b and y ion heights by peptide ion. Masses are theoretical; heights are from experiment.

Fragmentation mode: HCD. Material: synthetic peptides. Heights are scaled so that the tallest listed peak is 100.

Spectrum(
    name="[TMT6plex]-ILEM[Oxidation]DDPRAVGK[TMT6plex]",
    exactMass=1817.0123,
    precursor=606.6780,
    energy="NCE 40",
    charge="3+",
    mz=[343.2543,376.2757,380.2556,428.7820,433.2972,456.3383,532.3656,585.3809,603.4027,962.4702],
    rel=[12,1,2,100,8,7,5,7,11,3],
    annotation=["b1","y1","y5^2+","y6^2+","y2","b2","y3","b3","y4","b6"]
)

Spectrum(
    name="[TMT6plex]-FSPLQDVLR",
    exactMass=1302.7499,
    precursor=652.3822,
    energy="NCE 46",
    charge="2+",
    mz=[175.1190,288.2030,377.2386,387.2714,464.2707,502.2984,561.3234,630.3569,674.4075,743.4410,802.4661,840.4938,917.4930,927.5258,1016.5614],
    rel=[100,11,37,60,64,7,3,4,30,3,6,13,38,9,2],
    annotation=["y1","y2","b1","y3","b2","y4","b3","y5","b4","y6","b5","y7","b6","y8","b7"]
)

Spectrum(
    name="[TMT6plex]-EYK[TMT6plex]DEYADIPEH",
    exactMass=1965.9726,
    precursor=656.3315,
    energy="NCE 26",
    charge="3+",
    mz=[156.0768,285.1194,382.1721,495.2562,497.7841,562.3054,643.8371,679.3557,736.8691,793.4111,841.9375,906.4588,973.4261],
    rel=[34,2,23,10,6,5,3,4,100,69,3,52,1],
    annotation=["y1","y2","y3","y4","b4^2+","b5^2+","b6^2+","b7^2+","b8^2+","b9^2+","b10^2+","b11^2+","y8"]
)

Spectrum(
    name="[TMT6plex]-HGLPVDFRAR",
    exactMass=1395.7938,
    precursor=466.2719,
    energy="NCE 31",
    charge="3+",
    mz=[175.1190,212.6289,246.1561,269.1710,275.1664,332.6799,367.2291,424.2506,430.7405,515.7933,537.3347,549.3256,576.3298,611.8483,664.3525,733.4558,848.4828,860.4737],
    rel=[4,1,2,2,100,1,5,8,7,4,20,3,2,2,2,1,22,2],
    annotation=["y1","b2^2+","y2","b3^2+","y4^2+","y5^2+","b1","b2","y7^2+","y9^2+","b3","y4","b8^2+","b9^2+","y5","b5","b6","y7"]
)

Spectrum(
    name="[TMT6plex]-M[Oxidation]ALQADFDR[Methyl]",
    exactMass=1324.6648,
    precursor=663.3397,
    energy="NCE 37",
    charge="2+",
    mz=[189.1346,304.1616,377.2056,448.2427,451.2299,561.3268,566.2569,637.2940,689.3854,760.4225,765.3526,875.4494,878.4366,949.4738,1137.5448],
    rel=[100,4,8,7,69,5,5,7,3,2,8,4,10,20,1],
    annotation=["y1","y2","b1","b2","y3","b3","y4","y5","b4","b5","y6","b6","y7","y8","b8"]
)

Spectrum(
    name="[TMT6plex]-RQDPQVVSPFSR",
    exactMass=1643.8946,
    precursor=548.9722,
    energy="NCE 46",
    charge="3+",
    mz=[175.1190,193.6393,253.6397,257.6686,262.1510,315.1821,363.7084,386.2713,409.2194,427.7377,477.2719,506.2722,514.3299,526.8062,570.3221,593.3042,629.3568,692.3726,726.4096,791.4410,854.4682,919.4996,953.5366,1016.5524],
    rel=[20,16,2,14,5,100,3,17,4,15,7,13,3,2,2,12,15,10,2,5,4,1,1,12],
    annotation=["y1","b1^2+","y4^2+","b2^2+","y2","b3^2+","b4^2+","b1","y3","b5^2+","b6^2+","y4","b2","b7^2+","b8^2+","y5","b3","y6","b4","y7","b5","y8","b6","y9"]
)

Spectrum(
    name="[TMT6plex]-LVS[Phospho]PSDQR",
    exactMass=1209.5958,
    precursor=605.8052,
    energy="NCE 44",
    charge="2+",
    mz=[175.1190,303.1775,343.2543,418.2045,442.3227,602.2892],
    rel=[20,100,34,1,14,9],
    annotation=["y1","y2","b1","y3","b2","y5"]
)

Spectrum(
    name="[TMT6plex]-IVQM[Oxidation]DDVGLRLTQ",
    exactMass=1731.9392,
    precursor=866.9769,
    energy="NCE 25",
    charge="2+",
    mz=[248.1241,343.2543,442.3227,517.3093,570.3813,686.8765,687.4148,717.4167,743.4185,786.4832,793.9423,832.4436,901.5101,947.4705,1016.5371,1046.5389,1163.5725,1291.6311,1390.6995],
    rel=[4,48,32,8,12,16,16,4,8,100,48,44,56,64,4,4,8,8,16],
    annotation=["y2","b1","b2","y4","b3","b10^2+","y6","b4","b11^2+","y7","b12^2+","b5","y8","b6","y9","b7","y10","y11","y12"]
)